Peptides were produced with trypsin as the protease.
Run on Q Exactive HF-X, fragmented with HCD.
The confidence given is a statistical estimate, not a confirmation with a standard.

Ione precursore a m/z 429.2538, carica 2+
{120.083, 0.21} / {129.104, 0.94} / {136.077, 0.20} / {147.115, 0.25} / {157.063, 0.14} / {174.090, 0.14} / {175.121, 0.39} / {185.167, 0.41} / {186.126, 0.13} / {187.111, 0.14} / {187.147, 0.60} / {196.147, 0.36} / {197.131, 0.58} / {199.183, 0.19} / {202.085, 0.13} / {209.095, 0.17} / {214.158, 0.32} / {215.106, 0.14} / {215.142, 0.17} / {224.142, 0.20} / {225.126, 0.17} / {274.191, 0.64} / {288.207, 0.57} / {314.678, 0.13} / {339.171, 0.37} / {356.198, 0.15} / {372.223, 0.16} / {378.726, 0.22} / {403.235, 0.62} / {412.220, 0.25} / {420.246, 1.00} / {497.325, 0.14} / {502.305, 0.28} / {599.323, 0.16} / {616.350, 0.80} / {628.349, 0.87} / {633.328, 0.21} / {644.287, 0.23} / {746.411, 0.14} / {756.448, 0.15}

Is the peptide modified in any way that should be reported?
No, none.

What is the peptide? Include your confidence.
QLNVEVR
Reliability: probable

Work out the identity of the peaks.
y1 = 175.121 | a2 = 214.158 | b2-H2O = 224.142 | b2-NH3 = 225.126 | y2 = 274.191 | b3-NH3 = 339.171 | b3 = 356.198 | y3 = 403.235 | p-H2O++ = 420.246 | y4 = 502.305 | y5-NH3 = 599.323 | y5 = 616.350

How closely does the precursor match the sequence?
The mass error is +19.1 ppm, as the calculated m/z is 429.2456.

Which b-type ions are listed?
b3.

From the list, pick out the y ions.
y1, y2, y3, y4 and y5.

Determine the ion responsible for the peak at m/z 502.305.
The peak at m/z 502.305 is assigned to y4, which represents the last 4 residues (VEVR), charge 1+.